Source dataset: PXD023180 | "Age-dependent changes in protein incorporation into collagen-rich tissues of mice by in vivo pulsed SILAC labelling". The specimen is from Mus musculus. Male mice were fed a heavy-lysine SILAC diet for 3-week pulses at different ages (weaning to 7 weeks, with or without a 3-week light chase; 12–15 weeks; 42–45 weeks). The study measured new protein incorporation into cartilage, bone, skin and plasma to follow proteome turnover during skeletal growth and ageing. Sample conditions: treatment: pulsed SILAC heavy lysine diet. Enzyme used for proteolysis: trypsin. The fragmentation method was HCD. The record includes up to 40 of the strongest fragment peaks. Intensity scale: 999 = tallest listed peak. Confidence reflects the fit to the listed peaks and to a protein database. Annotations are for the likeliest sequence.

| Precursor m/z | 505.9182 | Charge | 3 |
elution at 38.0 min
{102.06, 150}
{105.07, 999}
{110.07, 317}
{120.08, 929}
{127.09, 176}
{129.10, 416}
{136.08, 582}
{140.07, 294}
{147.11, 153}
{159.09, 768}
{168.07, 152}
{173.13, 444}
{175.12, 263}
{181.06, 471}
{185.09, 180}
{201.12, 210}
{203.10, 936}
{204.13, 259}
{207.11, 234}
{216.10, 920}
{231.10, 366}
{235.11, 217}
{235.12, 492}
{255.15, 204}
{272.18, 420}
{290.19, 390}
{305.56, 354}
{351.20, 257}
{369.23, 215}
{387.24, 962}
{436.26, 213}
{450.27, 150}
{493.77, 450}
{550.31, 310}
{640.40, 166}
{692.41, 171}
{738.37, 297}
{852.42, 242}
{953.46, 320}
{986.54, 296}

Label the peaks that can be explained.
H immonium 110.07, F immonium 120.08, Y immonium 136.08, b2 216.10, y2 290.19, y3-H2O 369.23, y3 387.24, y4 550.31, y6 738.37, y7 852.42, y8 953.46

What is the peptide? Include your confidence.
SQFSLTNGMYPHK[Label:13C(6)] - confident

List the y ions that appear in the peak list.
y2, y3, y4, y6, y7 and y8.

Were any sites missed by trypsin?
No, none.